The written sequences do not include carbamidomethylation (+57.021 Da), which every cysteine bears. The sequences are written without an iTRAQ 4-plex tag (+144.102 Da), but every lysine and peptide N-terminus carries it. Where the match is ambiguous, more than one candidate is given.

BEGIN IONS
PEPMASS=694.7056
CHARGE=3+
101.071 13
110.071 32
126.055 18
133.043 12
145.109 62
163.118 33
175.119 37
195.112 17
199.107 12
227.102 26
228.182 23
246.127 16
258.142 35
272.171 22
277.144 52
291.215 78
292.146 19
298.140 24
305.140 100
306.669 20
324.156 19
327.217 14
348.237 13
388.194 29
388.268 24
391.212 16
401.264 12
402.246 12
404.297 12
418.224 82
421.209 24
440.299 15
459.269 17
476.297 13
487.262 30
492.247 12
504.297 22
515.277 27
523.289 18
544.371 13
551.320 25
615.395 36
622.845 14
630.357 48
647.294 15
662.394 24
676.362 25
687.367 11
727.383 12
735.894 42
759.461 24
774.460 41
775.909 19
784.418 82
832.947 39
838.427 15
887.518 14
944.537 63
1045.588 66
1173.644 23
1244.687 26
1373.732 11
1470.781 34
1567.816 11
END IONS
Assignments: {"y1": 175.119, "y2": 272.171, "y3": 544.371, "y5": 759.461, "y6": 887.518, "y7": 944.537, "y8": 1045.588, "y9": 1173.644, "y10": 1244.687, "y10^2": 622.845, "y11": 1373.732, "y11^2": 687.367, "y12": 1470.781, "y12^2": 735.894, "y13": 1567.816, "y13^2": 784.418, "y14^2": 832.947, "b1": 305.140, "b2": 418.224, "b3": 515.277, "b6": 838.427, "y12-NH3^2": 727.383, "y13-NH3^2": 775.909, "a1": 277.144, "internal-PP": 195.112, "internal-PE-CO": 199.107, "internal-PE": 227.102, "internal-PEA": 298.140, "internal-PPE": 324.156, "internal-QK": 401.264, "internal-PPPE": 421.209, "internal-PPPEA": 492.247, "immonium Q": 101.071, "immonium C(cam)": 133.043, "tag ion": 145.109}
Best match: CLPPPEAQTGQSQKPR [99%]
Modified residues: only the fixed ones | Calculated mass: 2081.0931 Da | Error: +0.9 ppm | Explained intensity: 60% | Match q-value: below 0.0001 | From protein: Heat shock protein beta-9 (Hspb9, Q9DAM3) | Residues: 137-152 | Species: Mus musculus

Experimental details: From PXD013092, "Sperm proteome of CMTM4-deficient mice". Sample organism: Mus musculus. Sample conditions: material: sperm; itraq mix: Cmtm4 knockout and wild type. Protease: trypsin. Mass spectrometer: Q Exactive.